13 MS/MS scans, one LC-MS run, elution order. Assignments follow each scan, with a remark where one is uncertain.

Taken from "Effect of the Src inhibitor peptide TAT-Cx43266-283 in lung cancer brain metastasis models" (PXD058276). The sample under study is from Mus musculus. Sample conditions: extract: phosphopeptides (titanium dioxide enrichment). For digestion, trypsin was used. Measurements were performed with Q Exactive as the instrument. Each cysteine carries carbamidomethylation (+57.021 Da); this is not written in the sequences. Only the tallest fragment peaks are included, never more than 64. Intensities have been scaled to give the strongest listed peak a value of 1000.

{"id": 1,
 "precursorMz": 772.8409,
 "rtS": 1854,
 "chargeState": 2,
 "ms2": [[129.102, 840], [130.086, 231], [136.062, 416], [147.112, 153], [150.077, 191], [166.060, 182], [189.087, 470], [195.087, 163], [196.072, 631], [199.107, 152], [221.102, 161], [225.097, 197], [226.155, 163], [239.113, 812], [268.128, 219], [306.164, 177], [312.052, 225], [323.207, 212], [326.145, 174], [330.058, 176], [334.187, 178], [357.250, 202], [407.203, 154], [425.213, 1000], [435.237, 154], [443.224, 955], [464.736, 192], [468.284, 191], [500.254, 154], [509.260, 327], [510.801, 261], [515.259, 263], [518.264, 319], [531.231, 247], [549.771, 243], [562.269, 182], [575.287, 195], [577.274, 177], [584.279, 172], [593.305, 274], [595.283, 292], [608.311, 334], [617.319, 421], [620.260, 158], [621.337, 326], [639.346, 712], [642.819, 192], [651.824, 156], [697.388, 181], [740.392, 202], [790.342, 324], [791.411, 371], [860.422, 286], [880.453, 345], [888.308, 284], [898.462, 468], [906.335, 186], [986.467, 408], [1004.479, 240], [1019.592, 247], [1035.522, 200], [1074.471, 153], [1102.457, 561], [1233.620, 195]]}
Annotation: 306.164 -> y3; 443.224 -> y4; 639.346 -> y6; 740.392 -> y7; 898.462 -> y9; 1035.522 -> y10; 518.264 -> y10^2; 1233.620 -> y12; 617.319 -> y12^2; 906.335 -> b9; 1102.457 -> b11; 620.260 -> b12^2; 425.213 -> y4-H2O; 621.337 -> y6-H2O; 880.453 -> y9-H2O; 509.260 -> y10-H2O^2; 608.311 -> y12-H2O^2; 651.824 -> y13-H3PO4^2; 1004.479 -> b11-H3PO4; 326.145 -> int(THS); 334.187 -> int(PVH); 435.237 -> int(TPVH); 595.283 -> int(PTHSAT)
Matches:
- GSS[Phospho]PTHSATPVHTSV | 95%

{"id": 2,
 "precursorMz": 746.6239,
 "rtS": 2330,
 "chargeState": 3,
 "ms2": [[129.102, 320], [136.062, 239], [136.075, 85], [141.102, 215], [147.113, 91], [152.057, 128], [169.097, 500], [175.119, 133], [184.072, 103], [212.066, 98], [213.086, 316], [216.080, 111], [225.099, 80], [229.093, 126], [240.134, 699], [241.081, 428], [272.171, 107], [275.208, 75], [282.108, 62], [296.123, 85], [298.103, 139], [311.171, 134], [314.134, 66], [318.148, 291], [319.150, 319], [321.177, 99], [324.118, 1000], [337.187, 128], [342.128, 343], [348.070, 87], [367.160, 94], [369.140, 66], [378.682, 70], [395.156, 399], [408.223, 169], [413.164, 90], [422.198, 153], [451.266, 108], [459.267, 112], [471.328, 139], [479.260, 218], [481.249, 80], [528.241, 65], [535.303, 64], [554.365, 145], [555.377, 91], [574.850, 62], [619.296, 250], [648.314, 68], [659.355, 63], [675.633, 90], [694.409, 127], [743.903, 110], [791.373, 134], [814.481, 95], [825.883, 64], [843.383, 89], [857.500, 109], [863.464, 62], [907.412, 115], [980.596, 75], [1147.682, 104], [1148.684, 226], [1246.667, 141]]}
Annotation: 175.119 -> y1; 459.267 -> y4; 619.296 -> y5; 378.682 -> y6^2; 843.383 -> y7; 422.198 -> y7^2; 528.241 -> y9^2; 229.093 -> b2; 791.373 -> y14-H3PO4^2; 212.066 -> b2-NH3; 136.075 -> immonium Y
Matches:
- NNYS[Phospho]PGRFS[Phospho]PDSHCVANR | 85%

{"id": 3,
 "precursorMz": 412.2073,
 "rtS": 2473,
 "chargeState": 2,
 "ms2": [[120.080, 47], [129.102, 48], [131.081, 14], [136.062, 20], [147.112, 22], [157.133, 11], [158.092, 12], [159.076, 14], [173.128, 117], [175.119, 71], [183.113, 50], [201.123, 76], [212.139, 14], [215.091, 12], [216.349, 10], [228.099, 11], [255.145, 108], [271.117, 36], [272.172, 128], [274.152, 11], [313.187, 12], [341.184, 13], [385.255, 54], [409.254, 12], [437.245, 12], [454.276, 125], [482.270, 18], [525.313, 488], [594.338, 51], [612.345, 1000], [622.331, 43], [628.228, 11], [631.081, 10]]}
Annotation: 175.119 -> y1; 272.172 -> y2; 385.255 -> y3; 201.123 -> b2; 158.092 -> y1-NH3; 255.145 -> y2-NH3; 454.276 -> y4-H3PO4; 525.313 -> y5-H3PO4; 612.345 -> y6-H3PO4; 183.113 -> b2-H2O; 341.184 -> b4-H3PO4; 173.128 -> a2; 131.081 -> int(SA-CO); 159.076 -> int(SA)
Matches:
- ISAS[Phospho]LPR | 99%

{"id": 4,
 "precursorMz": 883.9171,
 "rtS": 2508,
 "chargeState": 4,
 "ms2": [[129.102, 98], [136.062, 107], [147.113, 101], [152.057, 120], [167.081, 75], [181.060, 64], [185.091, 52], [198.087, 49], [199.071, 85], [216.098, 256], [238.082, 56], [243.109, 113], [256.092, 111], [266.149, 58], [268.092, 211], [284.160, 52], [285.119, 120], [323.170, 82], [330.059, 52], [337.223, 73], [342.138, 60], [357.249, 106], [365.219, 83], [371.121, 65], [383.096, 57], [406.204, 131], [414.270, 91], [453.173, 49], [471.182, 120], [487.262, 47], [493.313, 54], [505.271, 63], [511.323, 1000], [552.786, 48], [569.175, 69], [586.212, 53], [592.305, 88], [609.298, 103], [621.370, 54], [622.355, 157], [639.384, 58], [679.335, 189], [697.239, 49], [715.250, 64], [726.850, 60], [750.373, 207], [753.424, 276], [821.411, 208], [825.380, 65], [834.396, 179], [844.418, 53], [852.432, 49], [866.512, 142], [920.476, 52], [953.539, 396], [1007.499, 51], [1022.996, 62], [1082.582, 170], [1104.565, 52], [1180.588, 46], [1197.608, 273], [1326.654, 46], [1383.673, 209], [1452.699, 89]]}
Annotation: 406.204 -> y4; 505.271 -> y5; 592.305 -> y6; 679.335 -> y7; 750.373 -> y8; 821.411 -> y9; 920.476 -> y10; 1007.499 -> y11; 1104.565 -> y12; 552.786 -> y12^2; 609.298 -> b6; 487.262 -> y5-H2O
Matches:
- TGQPPQPAQSGQQPPRPPAS[Phospho]PDEPSVAASSVGSSR | 70%
- TGQPPQPAQS[Phospho]GQQPPRPPASPDEPSVAASSVGSSR | 20%

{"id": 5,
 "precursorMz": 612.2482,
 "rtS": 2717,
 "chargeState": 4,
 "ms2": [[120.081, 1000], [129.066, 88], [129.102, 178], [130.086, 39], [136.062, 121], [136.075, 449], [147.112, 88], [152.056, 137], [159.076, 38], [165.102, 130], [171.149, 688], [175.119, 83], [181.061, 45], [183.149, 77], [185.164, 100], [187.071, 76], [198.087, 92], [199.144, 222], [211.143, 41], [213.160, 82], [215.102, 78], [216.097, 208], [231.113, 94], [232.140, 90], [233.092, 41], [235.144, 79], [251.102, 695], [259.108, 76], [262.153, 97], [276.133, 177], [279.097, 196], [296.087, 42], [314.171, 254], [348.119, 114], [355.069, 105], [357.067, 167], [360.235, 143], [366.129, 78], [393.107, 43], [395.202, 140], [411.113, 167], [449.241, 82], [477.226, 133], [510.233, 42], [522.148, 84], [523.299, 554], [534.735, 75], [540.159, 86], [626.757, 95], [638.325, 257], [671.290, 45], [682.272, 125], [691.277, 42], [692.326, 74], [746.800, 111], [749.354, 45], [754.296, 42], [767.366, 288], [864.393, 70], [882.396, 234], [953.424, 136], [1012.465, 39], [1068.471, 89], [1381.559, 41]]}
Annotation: none
Matches: unidentified

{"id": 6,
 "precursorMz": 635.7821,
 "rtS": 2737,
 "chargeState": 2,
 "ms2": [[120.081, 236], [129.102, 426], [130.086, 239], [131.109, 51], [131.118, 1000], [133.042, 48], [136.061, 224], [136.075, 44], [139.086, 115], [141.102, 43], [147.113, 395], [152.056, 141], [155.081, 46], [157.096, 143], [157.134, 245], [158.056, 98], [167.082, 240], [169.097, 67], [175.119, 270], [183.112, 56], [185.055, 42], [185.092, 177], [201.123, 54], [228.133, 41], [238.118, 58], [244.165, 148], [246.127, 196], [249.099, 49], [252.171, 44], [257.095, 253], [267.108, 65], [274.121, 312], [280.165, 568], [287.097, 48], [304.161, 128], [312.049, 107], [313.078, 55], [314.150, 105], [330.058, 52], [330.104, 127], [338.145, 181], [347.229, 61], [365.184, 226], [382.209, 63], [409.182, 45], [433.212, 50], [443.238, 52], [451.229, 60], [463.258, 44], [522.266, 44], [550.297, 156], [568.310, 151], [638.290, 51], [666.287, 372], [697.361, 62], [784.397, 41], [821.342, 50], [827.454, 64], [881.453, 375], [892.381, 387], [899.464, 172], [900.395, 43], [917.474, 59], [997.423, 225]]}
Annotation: 147.113 -> y1; 244.165 -> y2; 666.287 -> y6; 900.395 -> y8; 997.423 -> y9; 274.121 -> b2; 129.102 -> y1-H2O; 130.086 -> y1-NH3; 568.310 -> y6-H3PO4; 899.464 -> y9-H3PO4; 246.127 -> a2; 120.081 -> immonium F; 133.042 -> immonium C(cam)
Matches:
- LCPSFPASS[Phospho]PK | 70%
- LCPSFPAS[Phospho]SPK | 25%

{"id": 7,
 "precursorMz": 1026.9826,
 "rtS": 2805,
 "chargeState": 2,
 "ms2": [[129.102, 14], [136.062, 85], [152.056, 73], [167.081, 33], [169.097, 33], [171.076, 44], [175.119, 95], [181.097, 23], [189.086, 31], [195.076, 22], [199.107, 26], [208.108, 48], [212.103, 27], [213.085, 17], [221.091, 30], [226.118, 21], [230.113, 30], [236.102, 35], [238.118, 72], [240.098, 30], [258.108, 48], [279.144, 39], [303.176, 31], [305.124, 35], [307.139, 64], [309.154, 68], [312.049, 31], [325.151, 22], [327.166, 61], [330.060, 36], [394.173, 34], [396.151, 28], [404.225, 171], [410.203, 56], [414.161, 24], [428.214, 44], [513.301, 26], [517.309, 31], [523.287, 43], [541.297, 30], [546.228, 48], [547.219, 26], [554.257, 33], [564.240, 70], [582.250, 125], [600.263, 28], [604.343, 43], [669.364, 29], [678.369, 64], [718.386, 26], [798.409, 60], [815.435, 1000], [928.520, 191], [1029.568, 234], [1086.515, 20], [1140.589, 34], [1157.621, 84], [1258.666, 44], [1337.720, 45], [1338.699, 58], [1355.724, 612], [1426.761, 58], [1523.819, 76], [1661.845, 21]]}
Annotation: 175.119 -> y1; 303.176 -> y2; 404.225 -> y3; 517.309 -> y4; 604.343 -> y5; 718.386 -> y6; 815.435 -> y7; 928.520 -> y8; 1029.568 -> y9; 1157.621 -> y10; 1258.666 -> y11; 1355.724 -> y12; 678.369 -> y12^2; 1426.761 -> y13; 1523.819 -> y14; 189.086 -> b2; 798.409 -> y7-NH3; 1140.589 -> y10-NH3; 1337.720 -> y12-H2O; 1338.699 -> y12-NH3; 669.364 -> y12-H2O^2; 171.076 -> b2-H2O; 258.108 -> b3-H2O; 600.263 -> b7-H3PO4; 169.097 -> int(PA); 181.097 -> int(PT-H2O); 199.107 -> int(PT); 212.103 -> int(PN); 230.113 -> int(TQ); 309.154 -> int(PTQ-H2O); 327.166 -> int(PTQ); 428.214 -> int(PTQT); 541.297 -> int(PTQTL)
Matches:
- STSSS[Phospho]PAPTQTLPNSITQR | 65%
- STS[Phospho]SSPAPTQTLPNSITQR | 15%
- STSS[Phospho]SPAPTQTLPNSITQR | 15%

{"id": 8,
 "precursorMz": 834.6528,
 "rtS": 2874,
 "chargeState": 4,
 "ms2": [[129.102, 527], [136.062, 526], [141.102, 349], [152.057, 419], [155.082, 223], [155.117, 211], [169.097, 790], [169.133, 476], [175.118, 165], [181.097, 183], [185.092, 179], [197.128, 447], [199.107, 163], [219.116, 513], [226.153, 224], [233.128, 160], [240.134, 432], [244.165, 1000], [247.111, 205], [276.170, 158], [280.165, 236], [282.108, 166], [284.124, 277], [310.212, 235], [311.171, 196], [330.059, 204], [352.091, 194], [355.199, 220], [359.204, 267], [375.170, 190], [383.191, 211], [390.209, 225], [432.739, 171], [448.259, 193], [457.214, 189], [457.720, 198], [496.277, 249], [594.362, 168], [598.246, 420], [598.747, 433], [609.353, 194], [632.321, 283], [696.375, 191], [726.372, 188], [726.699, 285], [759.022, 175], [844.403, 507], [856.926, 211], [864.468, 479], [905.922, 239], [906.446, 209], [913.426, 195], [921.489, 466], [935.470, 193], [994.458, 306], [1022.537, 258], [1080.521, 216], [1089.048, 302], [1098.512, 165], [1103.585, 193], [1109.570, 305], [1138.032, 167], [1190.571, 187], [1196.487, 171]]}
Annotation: 175.118 -> y1; 359.204 -> y3; 609.353 -> y5; 696.375 -> y6; 864.468 -> y8; 432.739 -> y8^2; 921.489 -> y9; 1022.537 -> y10; 1109.570 -> y11; 276.170 -> b2; 905.922 -> b16^2; 856.926 -> b16-H3PO4^2
Matches:
- KFS[Phospho]LQERPAGSCLGAQVGPYSTGPASHISPR | 60%
- KFSLQERPAGS[Phospho]CLGAQVGPYSTGPASHISPR | 25%

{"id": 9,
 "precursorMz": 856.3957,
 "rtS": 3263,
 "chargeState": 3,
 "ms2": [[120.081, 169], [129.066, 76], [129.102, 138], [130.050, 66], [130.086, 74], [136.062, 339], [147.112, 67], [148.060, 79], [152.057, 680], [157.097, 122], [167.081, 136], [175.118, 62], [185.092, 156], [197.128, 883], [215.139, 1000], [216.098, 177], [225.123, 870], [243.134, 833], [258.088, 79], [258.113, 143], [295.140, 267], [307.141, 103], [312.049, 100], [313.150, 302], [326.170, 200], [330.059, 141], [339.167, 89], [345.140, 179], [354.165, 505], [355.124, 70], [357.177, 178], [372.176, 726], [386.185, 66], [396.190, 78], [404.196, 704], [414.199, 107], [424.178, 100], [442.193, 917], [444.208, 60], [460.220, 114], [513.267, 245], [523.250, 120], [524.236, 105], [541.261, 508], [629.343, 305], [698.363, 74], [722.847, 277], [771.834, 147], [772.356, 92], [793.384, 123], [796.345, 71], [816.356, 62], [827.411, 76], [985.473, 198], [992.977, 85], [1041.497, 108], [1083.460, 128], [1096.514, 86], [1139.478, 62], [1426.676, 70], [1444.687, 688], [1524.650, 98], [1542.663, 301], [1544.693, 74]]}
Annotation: 147.112 -> y1; 307.141 -> y2; 404.196 -> y3; 629.343 -> y5; 796.345 -> y6; 1083.460 -> y9; 1542.663 -> y13; 771.834 -> y13^2; 243.134 -> b2; 372.176 -> b3; 129.102 -> y1-H2O; 130.086 -> y1-NH3; 386.185 -> y3-H2O; 698.363 -> y6-H3PO4; 827.411 -> y7-H3PO4; 985.473 -> y9-H3PO4; 1444.687 -> y13-H3PO4; 1524.650 -> y13-H2O; 722.847 -> y13-H3PO4^2; 992.977 -> y18-H3PO4^2; 225.123 -> b2-H2O; 354.165 -> b3-H2O; 215.139 -> a2; 157.097 -> int(PS-CO); 167.081 -> int(PS-H2O); 185.092 -> int(PS); 197.128 -> int(VP); 216.098 -> int(SQ); 258.088 -> int(PC); 295.140 -> int(PSQ-H2O); 313.150 -> int(PSQ); 326.170 -> int(EVP); 339.167 -> int(QEV-H2O); 345.140 -> int(SQE); 357.177 -> int(QEV); 442.193 -> int(PSQE); 444.208 -> int(SQEV); 460.220 -> int(PSFQ); 541.261 -> int(PSQEV); 120.081 -> immonium F
Matches:
- ELELPSQEVPSFQGTES[Phospho]PKPCK | 99%

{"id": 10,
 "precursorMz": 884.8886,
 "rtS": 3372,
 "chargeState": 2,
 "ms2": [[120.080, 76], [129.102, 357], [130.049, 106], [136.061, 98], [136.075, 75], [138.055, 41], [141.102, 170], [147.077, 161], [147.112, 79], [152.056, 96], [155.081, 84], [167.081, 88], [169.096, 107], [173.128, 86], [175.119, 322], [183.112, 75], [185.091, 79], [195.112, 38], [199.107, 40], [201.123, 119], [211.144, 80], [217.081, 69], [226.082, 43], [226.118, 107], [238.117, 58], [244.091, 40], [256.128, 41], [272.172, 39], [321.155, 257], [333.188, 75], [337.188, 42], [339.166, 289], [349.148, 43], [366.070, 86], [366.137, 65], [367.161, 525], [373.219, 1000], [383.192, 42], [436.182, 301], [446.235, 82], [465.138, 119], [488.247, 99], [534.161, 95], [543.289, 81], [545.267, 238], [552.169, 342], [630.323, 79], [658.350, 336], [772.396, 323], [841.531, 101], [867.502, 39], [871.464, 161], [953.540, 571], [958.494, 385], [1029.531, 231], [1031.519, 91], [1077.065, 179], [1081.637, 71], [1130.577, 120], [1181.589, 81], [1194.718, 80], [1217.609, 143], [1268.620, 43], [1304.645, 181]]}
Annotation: 175.119 -> y1; 373.219 -> y3; 488.247 -> y4; 545.267 -> y5; 658.350 -> y6; 772.396 -> y7; 871.464 -> y8; 958.494 -> y9; 1029.531 -> y10; 1130.577 -> y11; 1217.609 -> y12; 1304.645 -> y13; 366.070 -> b3; 465.138 -> b4; 552.169 -> b5; 367.161 -> b4-H3PO4; 534.161 -> b5-H2O; 199.107 -> int(PT); 383.192 -> int(LGDP)
Matches:
- [Gln->pyro-Glu]-QSS[Phospho]VSSTASVNLGDPTR | 65%
- [Gln->pyro-Glu]-QS[Phospho]SVSSTASVNLGDPTR | 35%

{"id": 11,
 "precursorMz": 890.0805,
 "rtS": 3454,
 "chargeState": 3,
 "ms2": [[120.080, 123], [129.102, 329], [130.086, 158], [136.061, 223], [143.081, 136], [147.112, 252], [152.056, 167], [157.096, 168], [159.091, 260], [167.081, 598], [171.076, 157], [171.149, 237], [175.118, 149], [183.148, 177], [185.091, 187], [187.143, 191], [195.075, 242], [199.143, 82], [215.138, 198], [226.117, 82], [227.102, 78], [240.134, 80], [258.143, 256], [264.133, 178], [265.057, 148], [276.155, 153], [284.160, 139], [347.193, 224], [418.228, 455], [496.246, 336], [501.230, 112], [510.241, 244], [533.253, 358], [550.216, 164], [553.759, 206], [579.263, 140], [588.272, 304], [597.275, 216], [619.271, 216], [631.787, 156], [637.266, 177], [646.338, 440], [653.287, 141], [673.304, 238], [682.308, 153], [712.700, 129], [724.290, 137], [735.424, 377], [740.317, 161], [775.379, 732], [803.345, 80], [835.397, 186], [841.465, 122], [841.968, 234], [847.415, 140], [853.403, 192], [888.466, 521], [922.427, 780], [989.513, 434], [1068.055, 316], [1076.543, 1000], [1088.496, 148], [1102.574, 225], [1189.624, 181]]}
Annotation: 147.112 -> y1; 276.155 -> y2; 347.193 -> y3; 418.228 -> y4; 533.253 -> y5; 646.338 -> y6; 775.379 -> y7; 888.466 -> y8; 989.513 -> y9; 1076.543 -> y10; 1189.624 -> y11; 199.143 -> b2; 653.287 -> b6; 740.317 -> b7; 853.403 -> b8; 129.102 -> y1-H2O; 130.086 -> y1-NH3; 258.143 -> y2-H2O; 835.397 -> b8-H2O; 922.427 -> b9-H3PO4; 510.241 -> b10-H3PO4^2; 553.759 -> b11-H3PO4^2; 597.275 -> b12-H3PO4^2; 171.149 -> a2; 143.081 -> int(AA); 157.096 -> int(PS-CO); 167.081 -> int(PS-H2O); 185.091 -> int(PS); 187.143 -> int(TL-CO); 215.138 -> int(TL); 265.057 -> int(S[Phospho]P)
Matches:
- VVSHDDSLS[Phospho]PSSSTLSTLELDAAEK | 90%

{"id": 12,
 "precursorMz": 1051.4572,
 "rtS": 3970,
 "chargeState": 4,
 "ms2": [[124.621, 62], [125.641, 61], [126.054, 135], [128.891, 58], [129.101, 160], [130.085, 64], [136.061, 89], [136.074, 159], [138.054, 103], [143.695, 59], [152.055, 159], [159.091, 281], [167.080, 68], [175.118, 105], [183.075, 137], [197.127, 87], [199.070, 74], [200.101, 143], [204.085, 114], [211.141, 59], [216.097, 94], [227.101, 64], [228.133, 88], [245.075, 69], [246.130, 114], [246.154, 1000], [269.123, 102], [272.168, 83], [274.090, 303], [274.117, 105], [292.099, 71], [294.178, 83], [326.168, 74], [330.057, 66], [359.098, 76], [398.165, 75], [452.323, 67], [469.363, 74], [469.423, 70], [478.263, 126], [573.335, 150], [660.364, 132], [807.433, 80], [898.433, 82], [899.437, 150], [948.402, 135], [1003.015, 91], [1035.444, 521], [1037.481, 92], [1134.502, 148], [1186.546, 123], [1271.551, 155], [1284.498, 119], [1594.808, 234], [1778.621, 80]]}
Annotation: 175.118 -> y1; 246.154 -> y2; 948.402 -> y8; 1035.444 -> y9; 1134.502 -> y10; 1271.551 -> y11; 200.101 -> b2; 183.075 -> b2-NH3; 269.123 -> b3-H3PO4; 398.165 -> b4-H3PO4; 211.141 -> int(PL); 245.075 -> int(DE); 274.117 -> int(SW); 452.323 -> int(KPLL); 136.074 -> immonium Y; 159.091 -> immonium W
Matches:
- AQS[Phospho]ECLSDLSWTLDEEDYEEKPLLHVSMEETPDAR | 25%
- AQSECLS[Phospho]DLSWTLDEEDYEEKPLLHVSMEETPDAR | 20%
- AQSECLSDLS[Phospho]WTLDEEDYEEKPLLHVSMEETPDAR | 20%
- AQSECLSDLSWTLDEEDY[Phospho]EEKPLLHVSMEETPDAR | 15%

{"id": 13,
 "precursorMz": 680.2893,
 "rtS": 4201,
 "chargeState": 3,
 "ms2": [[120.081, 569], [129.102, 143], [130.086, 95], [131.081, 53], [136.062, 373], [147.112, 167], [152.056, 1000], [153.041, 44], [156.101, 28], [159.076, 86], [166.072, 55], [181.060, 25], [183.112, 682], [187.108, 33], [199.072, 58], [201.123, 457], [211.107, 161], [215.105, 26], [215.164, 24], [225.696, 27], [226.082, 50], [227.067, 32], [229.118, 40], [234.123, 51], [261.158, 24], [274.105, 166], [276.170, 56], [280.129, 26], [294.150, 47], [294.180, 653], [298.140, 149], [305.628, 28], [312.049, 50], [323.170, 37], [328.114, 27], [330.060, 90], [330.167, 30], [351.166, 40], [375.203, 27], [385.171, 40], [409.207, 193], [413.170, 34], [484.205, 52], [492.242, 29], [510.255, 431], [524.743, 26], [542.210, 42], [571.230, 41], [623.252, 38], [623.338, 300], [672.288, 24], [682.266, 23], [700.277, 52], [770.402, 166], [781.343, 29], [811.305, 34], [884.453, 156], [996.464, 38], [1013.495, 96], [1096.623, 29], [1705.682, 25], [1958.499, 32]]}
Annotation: 147.112 -> y1; 294.180 -> y2; 409.207 -> y3; 510.255 -> y4; 623.338 -> y5; 770.402 -> y6; 884.453 -> y7; 1013.495 -> y8; 229.118 -> b2; 129.102 -> y1-H2O; 130.086 -> y1-NH3; 276.170 -> y2-H2O; 492.242 -> y4-H2O; 996.464 -> y8-NH3; 1705.682 -> y14-H2O; 211.107 -> b2-H2O; 298.140 -> b3-H2O; 484.205 -> b5-H2O; 201.123 -> a2; 131.081 -> int(SA-CO); 159.076 -> int(SA); 187.108 -> int(VS); 261.158 -> int(FL); 274.105 -> int(SAD); 330.167 -> int(LTD); 375.203 -> int(NFL); 120.081 -> immonium F
Matches:
- EVSADVS[Phospho]EEENFLTDFK | 70%
- EVS[Phospho]ADVSEEENFLTDFK | 30%